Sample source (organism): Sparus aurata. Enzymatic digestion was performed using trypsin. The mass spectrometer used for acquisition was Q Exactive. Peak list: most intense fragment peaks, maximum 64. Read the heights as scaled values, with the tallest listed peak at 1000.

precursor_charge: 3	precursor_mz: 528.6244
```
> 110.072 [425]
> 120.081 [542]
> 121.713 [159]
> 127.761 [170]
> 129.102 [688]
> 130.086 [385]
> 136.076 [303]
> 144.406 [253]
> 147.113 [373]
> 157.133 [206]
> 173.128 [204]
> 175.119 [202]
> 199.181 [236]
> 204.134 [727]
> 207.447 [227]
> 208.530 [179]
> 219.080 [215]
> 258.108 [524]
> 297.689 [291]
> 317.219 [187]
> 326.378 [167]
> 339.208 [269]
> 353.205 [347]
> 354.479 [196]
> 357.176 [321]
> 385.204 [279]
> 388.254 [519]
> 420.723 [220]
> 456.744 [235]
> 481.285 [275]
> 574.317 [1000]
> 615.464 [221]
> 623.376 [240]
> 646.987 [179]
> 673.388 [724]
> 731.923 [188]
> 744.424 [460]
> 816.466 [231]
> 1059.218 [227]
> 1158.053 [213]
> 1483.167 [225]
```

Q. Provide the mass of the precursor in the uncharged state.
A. 1582.851 Da, the result of (m/z minus 1.00728) times 3.

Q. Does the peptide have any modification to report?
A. Yes, the peptide bears oxidation on M7.

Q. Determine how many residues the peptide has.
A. The peptide is 16 residues long.

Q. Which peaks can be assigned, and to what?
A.
- 147.11: y1 +K
- 204.13: y2 +G
- 317.22: y3 +I
- 388.25: y4 +A
- 574.32: y6 +GE
- 673.39: y7 +V
- 744.42: y8 +A
- 385.20: b7 2+
- 420.72: b8 2+ +A
- 129.10: y1-H2O
- 130.09: y1-NH3
- 219.08: int M[Oxidation]A
- 258.11: int GEA
- 357.18: int AVGE
- 110.07: imm(H)

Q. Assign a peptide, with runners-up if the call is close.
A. KHGSVIM[Oxidation]AAVGEAIGK, 99%

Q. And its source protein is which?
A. Alpha-2 globin (Q19LH2), residues 59 to 74.

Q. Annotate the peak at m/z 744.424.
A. The peak at m/z 744.424 is the ion y8, which here means the last 8 residues (AVGEAIGK), charge 1+.

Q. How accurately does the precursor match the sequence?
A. Calculated m/z: 528.6240; error: +0.8 ppm.